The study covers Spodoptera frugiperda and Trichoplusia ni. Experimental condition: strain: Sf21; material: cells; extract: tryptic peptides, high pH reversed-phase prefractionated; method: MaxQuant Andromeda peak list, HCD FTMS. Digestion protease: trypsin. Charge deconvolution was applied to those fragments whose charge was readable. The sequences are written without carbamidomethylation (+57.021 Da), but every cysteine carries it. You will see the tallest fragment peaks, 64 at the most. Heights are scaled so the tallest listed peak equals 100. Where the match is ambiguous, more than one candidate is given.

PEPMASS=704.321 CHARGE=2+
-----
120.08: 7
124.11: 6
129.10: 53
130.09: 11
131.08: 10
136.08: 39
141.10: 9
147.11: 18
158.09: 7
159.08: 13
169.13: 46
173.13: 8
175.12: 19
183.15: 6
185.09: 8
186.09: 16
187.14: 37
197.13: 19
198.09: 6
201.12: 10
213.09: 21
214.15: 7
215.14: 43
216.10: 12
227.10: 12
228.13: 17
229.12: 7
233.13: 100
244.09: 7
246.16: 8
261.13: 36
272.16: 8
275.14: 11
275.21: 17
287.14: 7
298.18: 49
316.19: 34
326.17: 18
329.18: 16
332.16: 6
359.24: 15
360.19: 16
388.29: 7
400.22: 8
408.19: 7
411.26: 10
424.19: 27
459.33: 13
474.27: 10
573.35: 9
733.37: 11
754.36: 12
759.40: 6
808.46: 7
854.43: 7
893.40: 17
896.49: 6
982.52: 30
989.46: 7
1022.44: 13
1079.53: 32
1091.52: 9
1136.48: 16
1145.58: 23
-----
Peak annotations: [(131.08, "a2"), (158.09, "y1-17"), (159.08, "b2"), (175.12, "y1"), (246.16, "y2"), (272.16, "b3"), (359.24, "y3"), (474.27, "y4"), (733.37, "y6"), (893.40, "y7"), (1022.44, "y8"), (1136.48, "y9")]
Call: SALNECCVDIAR [90%]
PTMs: only the fixed ones; Theoretical neutral mass: 1406.6282 Da; Cleavages seen: 9 of 11; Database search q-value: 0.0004; Observed mass: 1406.627 Da; Order taken from the database: S1-A2, C7-V8